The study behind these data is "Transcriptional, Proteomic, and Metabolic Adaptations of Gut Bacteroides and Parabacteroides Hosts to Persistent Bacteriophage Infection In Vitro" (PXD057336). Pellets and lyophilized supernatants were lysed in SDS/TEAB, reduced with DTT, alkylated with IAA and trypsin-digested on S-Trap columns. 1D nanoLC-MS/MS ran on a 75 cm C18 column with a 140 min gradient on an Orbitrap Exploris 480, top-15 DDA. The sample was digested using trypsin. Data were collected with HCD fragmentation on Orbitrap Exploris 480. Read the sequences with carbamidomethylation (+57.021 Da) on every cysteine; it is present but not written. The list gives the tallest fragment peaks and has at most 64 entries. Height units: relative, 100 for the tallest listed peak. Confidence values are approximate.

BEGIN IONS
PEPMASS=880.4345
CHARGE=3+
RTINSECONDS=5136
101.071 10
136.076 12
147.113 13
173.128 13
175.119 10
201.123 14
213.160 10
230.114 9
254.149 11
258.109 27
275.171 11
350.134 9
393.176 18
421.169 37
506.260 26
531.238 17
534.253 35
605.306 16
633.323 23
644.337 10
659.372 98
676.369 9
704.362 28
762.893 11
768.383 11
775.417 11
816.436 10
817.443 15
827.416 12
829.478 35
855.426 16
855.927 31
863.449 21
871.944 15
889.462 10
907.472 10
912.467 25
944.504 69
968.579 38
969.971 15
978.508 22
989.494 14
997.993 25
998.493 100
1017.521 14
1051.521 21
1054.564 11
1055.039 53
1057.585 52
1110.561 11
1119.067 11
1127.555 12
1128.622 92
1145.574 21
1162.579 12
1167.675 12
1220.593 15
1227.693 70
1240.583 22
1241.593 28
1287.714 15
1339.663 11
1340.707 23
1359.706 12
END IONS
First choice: LSDSQLGDLGEALVN[+0.9840]STYSQKQER (prob. 50%)
Assignments: imm Q (101.071), imm Y (136.076), a2 (173.128), y1 (175.119), b2 (201.123), GEA internal (258.109), b5 (531.238), b6 (644.337), y13(2+) (762.893), y6 (775.417), y14(2+) (827.416), y15(2+) (855.927), y16(2+) (912.467), y17(2+) (969.971), y18-H2O(2+) (989.494), y18(2+) (998.493), y19(2+) (1055.039), y20-NH3(2+) (1110.561), y20(2+) (1119.067), y21(2+) (1162.579), y10 (1241.593)